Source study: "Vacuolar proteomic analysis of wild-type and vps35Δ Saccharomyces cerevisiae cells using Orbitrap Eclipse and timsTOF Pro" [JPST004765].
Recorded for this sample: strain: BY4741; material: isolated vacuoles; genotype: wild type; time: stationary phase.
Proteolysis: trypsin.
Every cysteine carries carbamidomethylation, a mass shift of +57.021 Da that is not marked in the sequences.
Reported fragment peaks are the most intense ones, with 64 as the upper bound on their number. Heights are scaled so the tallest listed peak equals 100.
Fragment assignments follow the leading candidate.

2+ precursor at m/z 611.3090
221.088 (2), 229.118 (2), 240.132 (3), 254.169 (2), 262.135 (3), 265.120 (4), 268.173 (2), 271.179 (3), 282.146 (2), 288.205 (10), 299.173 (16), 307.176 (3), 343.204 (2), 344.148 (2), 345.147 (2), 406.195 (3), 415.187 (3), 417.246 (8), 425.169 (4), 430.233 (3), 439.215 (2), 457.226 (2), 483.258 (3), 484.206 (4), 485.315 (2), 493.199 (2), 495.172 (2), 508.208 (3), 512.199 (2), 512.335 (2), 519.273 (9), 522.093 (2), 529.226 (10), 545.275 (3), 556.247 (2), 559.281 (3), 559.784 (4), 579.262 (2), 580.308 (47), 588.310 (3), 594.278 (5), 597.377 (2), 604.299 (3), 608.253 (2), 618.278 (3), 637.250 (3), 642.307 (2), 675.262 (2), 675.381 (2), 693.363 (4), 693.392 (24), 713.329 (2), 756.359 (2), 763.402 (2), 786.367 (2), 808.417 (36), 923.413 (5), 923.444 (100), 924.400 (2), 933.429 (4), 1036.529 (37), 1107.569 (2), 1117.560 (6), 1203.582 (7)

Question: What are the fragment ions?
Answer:
288.205 y2 +IR
417.246 y3 +E
580.308 y4 +Y
693.392 y5 +I
808.417 y6 +D
923.444 y7 +D
1036.529 y8 +I
1107.569 y9 +A
299.173 b3 +NAI
529.226 b5 +DD
642.307 b6 +I
675.381 y5-H2O
545.275 y9-H2O^2+
282.146 b3-NH3
512.199 b5-NH3
271.179 a3
229.118 int(ID)
406.195 int(IYE)
457.226 int(IDDI)

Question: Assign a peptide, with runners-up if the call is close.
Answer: NAIDDIYEIR (near certain)

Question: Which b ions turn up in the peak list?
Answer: b3, b5 and b6.